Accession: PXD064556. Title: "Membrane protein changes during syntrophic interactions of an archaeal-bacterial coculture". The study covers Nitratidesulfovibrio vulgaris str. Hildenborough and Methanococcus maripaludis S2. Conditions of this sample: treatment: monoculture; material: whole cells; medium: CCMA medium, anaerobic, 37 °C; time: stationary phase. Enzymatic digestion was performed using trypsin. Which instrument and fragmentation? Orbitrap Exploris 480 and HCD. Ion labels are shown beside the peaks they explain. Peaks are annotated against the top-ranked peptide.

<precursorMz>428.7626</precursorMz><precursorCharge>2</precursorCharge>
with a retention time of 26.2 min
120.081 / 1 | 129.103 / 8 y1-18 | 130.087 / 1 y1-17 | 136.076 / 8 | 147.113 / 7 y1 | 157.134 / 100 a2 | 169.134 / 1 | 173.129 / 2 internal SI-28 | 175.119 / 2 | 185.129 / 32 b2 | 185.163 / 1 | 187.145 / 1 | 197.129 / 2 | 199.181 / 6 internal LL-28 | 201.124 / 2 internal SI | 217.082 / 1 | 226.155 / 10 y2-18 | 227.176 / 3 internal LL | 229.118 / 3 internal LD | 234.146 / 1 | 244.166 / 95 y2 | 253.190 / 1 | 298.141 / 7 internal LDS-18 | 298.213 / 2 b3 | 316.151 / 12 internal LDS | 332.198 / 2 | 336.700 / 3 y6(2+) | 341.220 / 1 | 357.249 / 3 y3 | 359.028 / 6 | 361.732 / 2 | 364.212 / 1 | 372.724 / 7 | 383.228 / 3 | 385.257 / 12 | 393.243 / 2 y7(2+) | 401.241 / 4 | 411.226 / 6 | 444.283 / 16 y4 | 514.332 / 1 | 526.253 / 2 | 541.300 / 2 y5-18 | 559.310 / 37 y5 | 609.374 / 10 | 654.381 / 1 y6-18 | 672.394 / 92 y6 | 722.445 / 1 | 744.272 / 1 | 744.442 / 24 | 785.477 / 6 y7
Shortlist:
1) ALLDSIPK, very strong, 99%
Formula: C39H69N9O12
Error: +4.8 ppm
Matched intensity: 81%
Cleavages seen: 7 of 7
Source protein: 2-oxoglutarate oxidoreductase gamma subunit (korG, Q6LXN4)
Protein positions: 153-160